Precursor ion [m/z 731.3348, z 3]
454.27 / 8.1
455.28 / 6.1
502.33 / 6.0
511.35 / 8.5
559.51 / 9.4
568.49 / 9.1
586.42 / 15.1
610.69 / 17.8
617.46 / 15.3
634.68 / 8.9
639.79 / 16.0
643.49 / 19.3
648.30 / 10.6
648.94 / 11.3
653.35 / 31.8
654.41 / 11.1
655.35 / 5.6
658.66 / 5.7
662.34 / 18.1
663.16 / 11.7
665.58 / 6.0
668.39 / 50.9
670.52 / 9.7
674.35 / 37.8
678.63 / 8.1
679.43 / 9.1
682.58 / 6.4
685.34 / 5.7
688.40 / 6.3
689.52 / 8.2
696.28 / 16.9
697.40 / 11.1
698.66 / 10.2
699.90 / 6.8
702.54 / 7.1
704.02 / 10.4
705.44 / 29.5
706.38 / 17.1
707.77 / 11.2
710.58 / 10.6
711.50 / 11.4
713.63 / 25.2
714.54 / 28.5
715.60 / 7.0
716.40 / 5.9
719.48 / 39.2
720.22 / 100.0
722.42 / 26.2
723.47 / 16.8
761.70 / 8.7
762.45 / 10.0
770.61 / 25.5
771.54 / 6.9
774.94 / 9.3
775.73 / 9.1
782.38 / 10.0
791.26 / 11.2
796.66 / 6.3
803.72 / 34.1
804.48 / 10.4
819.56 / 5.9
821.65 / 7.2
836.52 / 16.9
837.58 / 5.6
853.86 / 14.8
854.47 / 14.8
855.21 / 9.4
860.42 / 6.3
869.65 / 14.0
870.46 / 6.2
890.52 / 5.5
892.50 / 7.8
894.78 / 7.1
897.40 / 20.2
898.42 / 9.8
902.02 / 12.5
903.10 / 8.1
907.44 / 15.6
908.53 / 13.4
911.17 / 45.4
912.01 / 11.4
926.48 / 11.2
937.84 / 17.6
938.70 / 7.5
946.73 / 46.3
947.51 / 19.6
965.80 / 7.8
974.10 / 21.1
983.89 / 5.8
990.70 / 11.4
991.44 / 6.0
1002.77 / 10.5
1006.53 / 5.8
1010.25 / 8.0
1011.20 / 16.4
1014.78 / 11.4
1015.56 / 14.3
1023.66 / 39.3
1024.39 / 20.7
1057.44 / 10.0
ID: QAHLC[Carbamidomethyl]ILANNC[Carbamidomethyl]DEPM[Oxidation]YVK
Assignment confidence: confident, 99%
Mods: carbamidomethylation on C5, carbamidomethylation on C11 and oxidation on M15; Formula: C92H146N26O30S3; Mass error: -1.6 ppm; Intensity explained: 20%; Bonds covered: 10 of 17; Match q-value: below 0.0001; Observed mass: 2190.983 Da
Matched peaks: {"b9++": 511.35, "b10++": 568.49, "y9++": 586.42, "y10++": 643.49, "b11++": 648.30, "y5": 653.35, "y5 iso1": 654.41, "b13++": 770.61, "y6": 782.38, "b7": 836.52, "b7 iso1": 837.58, "b8-NH3": 890.52, "b15++": 892.50, "y7": 897.40, "y7 iso1": 898.42, "b8": 907.44, "b16++": 974.10, "b17++": 1023.66, "y8": 1057.44}

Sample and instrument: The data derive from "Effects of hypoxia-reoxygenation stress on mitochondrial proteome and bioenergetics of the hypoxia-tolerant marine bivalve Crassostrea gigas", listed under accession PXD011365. The biological source of the sample is Magallana gigas. Sample conditions: material: gill mitochondria; extract: phosphoprotein-enriched mitochondrial proteins. Peptides were generated by digestion with trypsin. Fragments were measured at unit resolution, so match them within 0.5 m/z.